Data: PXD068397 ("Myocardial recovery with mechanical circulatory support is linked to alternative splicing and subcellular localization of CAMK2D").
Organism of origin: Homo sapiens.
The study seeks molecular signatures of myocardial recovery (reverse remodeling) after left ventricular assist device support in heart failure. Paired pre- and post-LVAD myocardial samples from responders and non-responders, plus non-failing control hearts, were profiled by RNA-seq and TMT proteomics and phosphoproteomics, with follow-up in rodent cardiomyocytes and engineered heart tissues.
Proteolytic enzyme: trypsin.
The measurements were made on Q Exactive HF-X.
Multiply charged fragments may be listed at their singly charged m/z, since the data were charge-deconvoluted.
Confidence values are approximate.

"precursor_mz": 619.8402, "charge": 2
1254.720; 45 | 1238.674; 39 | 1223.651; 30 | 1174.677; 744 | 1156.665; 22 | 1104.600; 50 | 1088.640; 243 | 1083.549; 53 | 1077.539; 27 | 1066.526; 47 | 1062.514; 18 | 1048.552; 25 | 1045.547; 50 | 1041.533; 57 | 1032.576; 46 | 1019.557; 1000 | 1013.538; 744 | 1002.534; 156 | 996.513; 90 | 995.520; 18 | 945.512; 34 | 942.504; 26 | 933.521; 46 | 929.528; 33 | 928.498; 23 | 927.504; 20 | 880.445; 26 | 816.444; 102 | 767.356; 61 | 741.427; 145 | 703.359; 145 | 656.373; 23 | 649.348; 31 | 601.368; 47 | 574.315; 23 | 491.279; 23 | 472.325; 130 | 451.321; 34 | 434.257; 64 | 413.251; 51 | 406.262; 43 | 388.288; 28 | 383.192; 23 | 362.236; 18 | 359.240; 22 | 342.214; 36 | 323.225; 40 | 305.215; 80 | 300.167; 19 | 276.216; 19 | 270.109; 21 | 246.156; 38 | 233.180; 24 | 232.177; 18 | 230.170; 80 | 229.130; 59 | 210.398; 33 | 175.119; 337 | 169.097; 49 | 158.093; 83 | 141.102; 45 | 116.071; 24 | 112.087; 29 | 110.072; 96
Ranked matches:
  [TMTpro]-EGM[Oxidation]ELLAR	confident
Formula: C46[13C]7H92N12[15N]2O17S; Calculated mass: 1237.6661 Da; Share of listed intensity explained: 27%; Cleavages seen: 7 of 7; Species: Homo sapiens; Precursor neutral mass: 1237.666 Da; Order not shown by the fragments: none
Peak identities: 112.09 -> imm R-17 | 158.09 -> y1-17 | 175.12 -> y1 | 229.13 -> y2-17 | 246.16 -> y2 | 305.22 -> cleaved tag | 342.21 -> y3-17 | 359.24 -> y3 | 406.26 -> a1 | 434.26 -> b1 | 472.33 -> y4 | 491.28 -> b2 | 574.32 -> b3-64 | 601.37 -> y5 | 703.36 -> b4-64 | 741.43 -> y7-64 | 767.36 -> b4 | 816.44 -> b5-64 | 880.45 -> b5 | 929.53 -> b6-64 | 1238.67 -> p